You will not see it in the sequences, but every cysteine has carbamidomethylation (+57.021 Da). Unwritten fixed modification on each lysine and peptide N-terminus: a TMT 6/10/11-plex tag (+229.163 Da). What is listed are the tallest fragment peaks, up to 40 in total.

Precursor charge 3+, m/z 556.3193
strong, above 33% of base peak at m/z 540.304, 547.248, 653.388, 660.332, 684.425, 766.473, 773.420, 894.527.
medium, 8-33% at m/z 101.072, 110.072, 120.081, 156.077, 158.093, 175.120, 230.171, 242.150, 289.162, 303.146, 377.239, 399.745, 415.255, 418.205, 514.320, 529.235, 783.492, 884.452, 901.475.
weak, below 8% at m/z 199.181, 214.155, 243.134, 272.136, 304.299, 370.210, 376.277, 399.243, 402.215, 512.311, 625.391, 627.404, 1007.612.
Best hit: FYIIQLLEEGGR [99%]
PTMs: only the fixed ones; Elemental formula: C75[13C]4H124N17[15N]O21; Calculated mass: 1665.9293 Da; Precursor error: +4.1 ppm; Explained intensity: 79%; Bond coverage: 10 of 11; Protein's organism: Rattus norvegicus; Observed mass: 1665.936 Da
Matched peaks: {"101.072": "Q immonium", "120.081": "F immonium", "158.093": "y1-NH3+", "175.120": "y1+", "214.155": "int. IQ-CO", "230.171": "cleaved tag", "242.150": "int. IQ", "243.134": "int. LE", "272.136": "y3-NH3+", "289.162": "y3+", "377.239": "b1+", "418.205": "y4+", "512.311": "a2+", "529.235": "y5-H2O+", "540.304": "b2+", "547.248": "y5+", "625.391": "a3+", "653.388": "b3+", "660.332": "y6+", "766.473": "b4+", "773.420": "y7+", "884.452": "y8-NH3+", "894.527": "b5+", "901.475": "y8+", "1007.612": "b6+"}

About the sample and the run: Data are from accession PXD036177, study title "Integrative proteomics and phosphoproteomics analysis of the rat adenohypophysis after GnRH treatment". Sample origin: Rattus norvegicus. The sample: material: adenohypophysis; multiplexed conditions: negative control and GnRH (gonadorelin) treated. The enzyme used for digestion was trypsin. Spectra were acquired by HCD fragmentation; the instrument was Q Exactive HF.